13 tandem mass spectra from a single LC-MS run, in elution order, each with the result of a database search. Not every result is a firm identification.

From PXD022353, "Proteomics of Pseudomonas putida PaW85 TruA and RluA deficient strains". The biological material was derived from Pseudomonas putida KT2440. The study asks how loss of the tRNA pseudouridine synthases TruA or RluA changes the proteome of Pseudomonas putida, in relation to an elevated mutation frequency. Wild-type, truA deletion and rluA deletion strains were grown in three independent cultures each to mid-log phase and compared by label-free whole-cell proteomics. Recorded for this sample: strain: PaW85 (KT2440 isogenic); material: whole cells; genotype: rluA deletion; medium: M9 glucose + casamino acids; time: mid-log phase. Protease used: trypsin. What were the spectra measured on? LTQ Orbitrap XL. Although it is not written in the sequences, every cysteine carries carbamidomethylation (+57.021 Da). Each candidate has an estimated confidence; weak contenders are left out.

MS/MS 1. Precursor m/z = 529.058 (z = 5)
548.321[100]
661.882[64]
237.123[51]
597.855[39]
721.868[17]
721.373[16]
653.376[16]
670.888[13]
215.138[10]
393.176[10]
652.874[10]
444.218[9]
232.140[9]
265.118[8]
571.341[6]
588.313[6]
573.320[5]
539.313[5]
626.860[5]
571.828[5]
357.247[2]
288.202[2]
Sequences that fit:
* ASTESHADVGDKANDALRVN[Deamidated]GNELR picked at isotope +1 - 45%
* ASTESHADVGDKAN[Deamidated]DALRVNGNELR picked at isotope +1 - 5%
* something else - 50%
Interpreted peaks for the leading candidate:
548.321[100] <?>
661.882[64] <?>
237.123[51] <?>
597.855[39] <?>
721.868[17] <y13^2>
721.373[16] <?>
653.376[16] <?>
670.888[13] <?>
215.138[10] <?>
393.176[10] <?>
652.874[10] <?>
444.218[9] <?>
232.140[9] <?>
265.118[8] <?>
571.341[6] <?>
588.313[6] <y5>
573.320[5] <?>
539.313[5] <?>
626.860[5] <?>
571.828[5] <y10^2>
357.247[2] <?>
288.202[2] <y2>

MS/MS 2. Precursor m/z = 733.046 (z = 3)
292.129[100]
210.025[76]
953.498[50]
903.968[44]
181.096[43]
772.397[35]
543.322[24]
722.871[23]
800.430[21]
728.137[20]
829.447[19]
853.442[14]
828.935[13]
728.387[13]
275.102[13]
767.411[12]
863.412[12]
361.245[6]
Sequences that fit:
* YQVTGN[Deamidated]GGSMQKGDSLLVTLK - 85%
* something else - 15%
Interpreted peaks:
292.129[100] <b2>
210.025[76] <?>
953.498[50] <y19^2>
903.968[44] <y18^2>
181.096[43] <?>
772.397[35] <?>
543.322[24] <?>
722.871[23] <?>
800.430[21] <?>
728.137[20] <?>
829.447[19] <?>
853.442[14] <y17^2>
828.935[13] <?>
728.387[13] <?>
275.102[13] <b2-17>
767.411[12] <y15^2>
863.412[12] <?>
361.245[6] <y3>

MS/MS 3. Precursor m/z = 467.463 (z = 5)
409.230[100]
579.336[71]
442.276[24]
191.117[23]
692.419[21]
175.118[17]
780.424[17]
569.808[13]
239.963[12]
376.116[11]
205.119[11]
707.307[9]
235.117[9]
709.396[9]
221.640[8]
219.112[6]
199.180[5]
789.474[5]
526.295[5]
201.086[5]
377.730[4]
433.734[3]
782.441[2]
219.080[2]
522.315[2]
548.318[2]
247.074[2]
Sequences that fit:
* RPKEASILAEVSGTIAFGKETK picked at isotope +1 - 90%
Interpreted peaks:
409.230[100] <?>
579.336[71] <?>
442.276[24] <?>
191.117[23] <?>
692.419[21] <?>
175.118[17] <?>
780.424[17] <y7>
569.808[13] <y11^2>
239.963[12] <?>
376.116[11] <?>
205.119[11] <?>
707.307[9] <?>
235.117[9] <?>
709.396[9] <y6>
221.640[8] <?>
219.112[6] <?>
199.180[5] <?>
789.474[5] <?>
526.295[5] <y10^2>
201.086[5] <?>
377.730[4] <?>
433.734[3] <?>
782.441[2] <b7>
219.080[2] <?>
522.315[2] <?>
548.318[2] <b10^2>
247.074[2] <?>

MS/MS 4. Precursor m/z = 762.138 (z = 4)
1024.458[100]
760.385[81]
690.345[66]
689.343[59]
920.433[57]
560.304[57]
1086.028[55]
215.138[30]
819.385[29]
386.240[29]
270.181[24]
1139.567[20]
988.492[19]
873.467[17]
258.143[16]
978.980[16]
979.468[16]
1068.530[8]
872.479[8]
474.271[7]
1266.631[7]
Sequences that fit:
* TLATDAALYHKISADNDAALDLAESSPAAK picked at isotope +2 - 60%
* something else - 40%
Interpreted peaks:
1024.458[100] <?>
760.385[81] <y8>
690.345[66] <y27^4>
689.343[59] <y7>
920.433[57] <?>
560.304[57] <y6>
1086.028[55] <b21^2>
215.138[30] <b2>
819.385[29] <?>
386.240[29] <y4>
270.181[24] <?>
1139.567[20] <?>
988.492[19] <y10>
873.467[17] <y9>
258.143[16] <?>
978.980[16] <?>
979.468[16] <?>
1068.530[8] <?>
872.479[8] <?>
474.271[7] <?>
1266.631[7] <?>

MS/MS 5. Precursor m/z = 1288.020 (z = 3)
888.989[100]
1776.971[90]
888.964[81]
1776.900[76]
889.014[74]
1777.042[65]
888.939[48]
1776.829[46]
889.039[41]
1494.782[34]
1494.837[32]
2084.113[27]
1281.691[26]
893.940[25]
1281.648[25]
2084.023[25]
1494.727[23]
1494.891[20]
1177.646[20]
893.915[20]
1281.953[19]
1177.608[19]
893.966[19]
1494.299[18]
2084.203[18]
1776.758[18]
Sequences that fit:
* TLDEAETIKNTQLAEELALPPVKIHCSVLAEDAIK picked at isotope +2 - 60%
* something else - 40%
Interpreted peaks:
888.989[100] <y16^2>
1776.971[90] <y16>
888.964[81] <?>
1776.900[76] <?>
889.014[74] <?>
1777.042[65] <?>
888.939[48] <?>
1776.829[46] <?>
889.039[41] <?>
1494.782[34] <?>
1494.837[32] <?>
2084.113[27] <?>
1281.691[26] <?>
893.940[25] <b16^2>
1281.648[25] <?>
2084.023[25] <?>
1494.727[23] <?>
1494.891[20] <?>
1177.646[20] <?>
893.915[20] <?>
1281.953[19] <?>
1177.608[19] <?>
893.966[19] <?>
1494.299[18] <?>
2084.203[18] <?>
1776.758[18] <?>

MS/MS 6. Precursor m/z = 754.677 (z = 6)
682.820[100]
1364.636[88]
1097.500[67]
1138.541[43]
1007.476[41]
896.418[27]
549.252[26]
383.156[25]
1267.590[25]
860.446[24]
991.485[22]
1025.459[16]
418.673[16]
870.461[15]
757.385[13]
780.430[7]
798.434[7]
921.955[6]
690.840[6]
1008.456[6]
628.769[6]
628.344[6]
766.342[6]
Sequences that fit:
* HNFDGGHAVFELADGGHHDHM[Oxidation]VNVDTSEVIEFMDAEIEKR picked at isotope +2 - 55%
* something else - 45%
Interpreted peaks:
682.820[100] <?>
1364.636[88] <?>
1097.500[67] <?>
1138.541[43] <y9>
1007.476[41] <?>
896.418[27] <?>
549.252[26] <?>
383.156[25] <b7^2>
1267.590[25] <y10>
860.446[24] <y7>
991.485[22] <y8>
1025.459[16] <?>
418.673[16] <b8^2>
870.461[15] <?>
757.385[13] <?>
780.430[7] <?>
798.434[7] <?>
921.955[6] <?>
690.840[6] <y11^2>
1008.456[6] <?>
628.769[6] <?>
628.344[6] <?>
766.342[6] <?>

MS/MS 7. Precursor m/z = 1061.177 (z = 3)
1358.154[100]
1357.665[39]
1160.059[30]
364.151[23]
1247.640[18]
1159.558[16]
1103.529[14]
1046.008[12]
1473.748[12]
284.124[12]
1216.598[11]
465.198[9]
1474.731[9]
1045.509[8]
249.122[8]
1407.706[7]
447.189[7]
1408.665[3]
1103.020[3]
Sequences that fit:
* TDFTPDAILDATGLNCPEPVMMLHQHVR picked at isotope +3 - 75%
* TDFTPDAILDATGLN[Deamidated]CPEPVMMLHQHVR picked at isotope +2 - 15%
The extra dalton could be deamidation or an isotope peak.
Interpreted peaks for the leading candidate:
1358.154[100] <?>
1357.665[39] <y24^2>
1160.059[30] <y20^2 iso1>
364.151[23] <b3>
1247.640[18] <y10>
1159.558[16] <y20^2>
1103.529[14] <y19^2 iso1>
1046.008[12] <y18^2 iso1>
1473.748[12] <y12>
284.124[12] <int(PDA)>
1216.598[11] <?>
465.198[9] <b4>
1474.731[9] <?>
1045.509[8] <y18^2>
249.122[8] <?>
1407.706[7] <?>
447.189[7] <b4-18>
1408.665[3] <?>
1103.020[3] <y19^2>

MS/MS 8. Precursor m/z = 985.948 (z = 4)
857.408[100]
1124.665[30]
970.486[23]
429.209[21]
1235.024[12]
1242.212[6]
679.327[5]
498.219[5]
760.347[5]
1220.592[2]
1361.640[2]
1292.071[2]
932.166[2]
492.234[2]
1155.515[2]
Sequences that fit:
* KSPYSMDANLLHISYEGGVLEDTWTEHEEDMWR picked at isotope +2 - 60%
* something else - 40%
Interpreted peaks:
857.408[100] <?>
1124.665[30] <?>
970.486[23] <?>
429.209[21] <?>
1235.024[12] <y20^2>
1242.212[6] <?>
679.327[5] <b12^2>
498.219[5] <?>
760.347[5] <?>
1220.592[2] <b11>
1361.640[2] <?>
1292.071[2] <?>
932.166[2] <?>
492.234[2] <y3>
1155.515[2] <?>

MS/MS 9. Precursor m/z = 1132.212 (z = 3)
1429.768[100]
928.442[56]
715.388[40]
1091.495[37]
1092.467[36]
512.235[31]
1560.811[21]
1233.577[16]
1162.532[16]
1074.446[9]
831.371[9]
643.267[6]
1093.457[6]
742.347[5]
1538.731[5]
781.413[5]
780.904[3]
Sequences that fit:
* NACTVDAVITVVDSPAVAAGTFAAYPDQVDAQR picked at isotope +2 - 35%
* N[Deamidated]ACTVDAVITVVDSPAVAAGTFAAYPDQVDAQR picked at isotope +1 - 25%
* something else - 40%
The extra dalton could be deamidation or an isotope peak.
Interpreted peaks for the leading candidate:
1429.768[100] <?>
928.442[56] <y8>
715.388[40] <?>
1091.495[37] <y9>
1092.467[36] <?>
512.235[31] <?>
1560.811[21] <?>
1233.577[16] <y11>
1162.532[16] <y10>
1074.446[9] <?>
831.371[9] <b8>
643.267[6] <?>
1093.457[6] <?>
742.347[5] <?>
1538.731[5] <y14>
781.413[5] <?>
780.904[3] <?>

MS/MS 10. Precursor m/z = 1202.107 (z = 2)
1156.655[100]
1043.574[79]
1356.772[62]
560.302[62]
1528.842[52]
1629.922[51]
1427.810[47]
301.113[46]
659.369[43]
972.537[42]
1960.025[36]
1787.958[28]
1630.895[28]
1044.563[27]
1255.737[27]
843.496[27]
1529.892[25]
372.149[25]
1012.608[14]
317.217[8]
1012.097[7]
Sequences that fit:
* DLEFEAAAQLRDEITQLRER - 25%
* something else - 75%
Interpreted peaks:
1156.655[100] <?>
1043.574[79] <?>
1356.772[62] <?>
560.302[62] <?>
1528.842[52] <?>
1629.922[51] <?>
1427.810[47] <?>
301.113[46] <?>
659.369[43] <?>
972.537[42] <?>
1960.025[36] <?>
1787.958[28] <?>
1630.895[28] <?>
1044.563[27] <y8>
1255.737[27] <?>
843.496[27] <?>
1529.892[25] <?>
372.149[25] <?>
1012.608[14] <?>
317.217[8] <?>
1012.097[7] <?>

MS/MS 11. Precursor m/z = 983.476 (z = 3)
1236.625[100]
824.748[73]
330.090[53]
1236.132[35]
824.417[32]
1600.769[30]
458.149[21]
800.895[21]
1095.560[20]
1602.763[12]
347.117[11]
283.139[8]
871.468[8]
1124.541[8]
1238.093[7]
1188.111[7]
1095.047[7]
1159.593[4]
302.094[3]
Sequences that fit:
* CWQPGGAGTGFLLPEHLDAQMYAGGIAK picked at isotope +3 - 60%
* something else - 40%
Interpreted peaks:
1236.625[100] <y25^2 iso1>
824.748[73] <y25^3 iso1>
330.090[53] <?>
1236.132[35] <y25^2>
824.417[32] <y25^3>
1600.769[30] <y15>
458.149[21] <b3-17>
800.895[21] <y15^2>
1095.560[20] <?>
1602.763[12] <?>
347.117[11] <b2>
283.139[8] <int(QPG)>
871.468[8] <?>
1124.541[8] <y11>
1238.093[7] <?>
1188.111[7] <?>
1095.047[7] <y21^2>
1159.593[4] <?>
302.094[3] <?>

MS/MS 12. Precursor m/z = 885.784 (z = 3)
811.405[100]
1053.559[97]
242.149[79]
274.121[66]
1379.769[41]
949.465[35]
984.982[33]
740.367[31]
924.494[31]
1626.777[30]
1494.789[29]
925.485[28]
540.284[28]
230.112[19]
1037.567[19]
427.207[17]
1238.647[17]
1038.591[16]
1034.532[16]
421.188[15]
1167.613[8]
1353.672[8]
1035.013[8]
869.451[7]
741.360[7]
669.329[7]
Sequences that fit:
* LCFEPSLAGWN[Deamidated]GIGFVIQAYQKR - 85%
* something else - 15%
Interpreted peaks:
811.405[100] <?>
1053.559[97] <y19^2>
242.149[79] <int(LAG)>
274.121[66] <b2>
1379.769[41] <y12>
949.465[35] <?>
984.982[33] <?>
740.367[31] <?>
924.494[31] <?>
1626.777[30] <?>
1494.789[29] <y13>
925.485[28] <?>
540.284[28] <?>
230.112[19] <?>
1037.567[19] <?>
427.207[17] <?>
1238.647[17] <?>
1038.591[16] <?>
1034.532[16] <?>
421.188[15] <b3>
1167.613[8] <?>
1353.672[8] <?>
1035.013[8] <?>
869.451[7] <y15^2>
741.360[7] <?>
669.329[7] <?>

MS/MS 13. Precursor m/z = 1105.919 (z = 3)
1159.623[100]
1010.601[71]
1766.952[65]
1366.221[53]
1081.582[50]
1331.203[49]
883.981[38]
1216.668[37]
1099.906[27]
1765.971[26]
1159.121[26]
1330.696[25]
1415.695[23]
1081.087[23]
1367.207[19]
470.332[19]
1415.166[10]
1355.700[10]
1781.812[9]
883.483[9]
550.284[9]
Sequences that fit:
* QLETLANDIGVTFFPSDISQ[Deamidated]KPVAIAEAAIR - 50%
* something else - 50%
Interpreted peaks:
1159.623[100] <y22^2>
1010.601[71] <y10>
1766.952[65] <y17>
1366.221[53] <y26^2>
1081.582[50] <y20^2>
1331.203[49] <y25^2 iso1>
883.981[38] <y17^2>
1216.668[37] <?>
1099.906[27] <parent-18^3>
1765.971[26] <?>
1159.121[26] <?>
1330.696[25] <y25^2>
1415.695[23] <?>
1081.087[23] <?>
1367.207[19] <?>
470.332[19] <?>
1415.166[10] <?>
1355.700[10] <?>
1781.812[9] <?>
883.483[9] <?>
550.284[9] <?>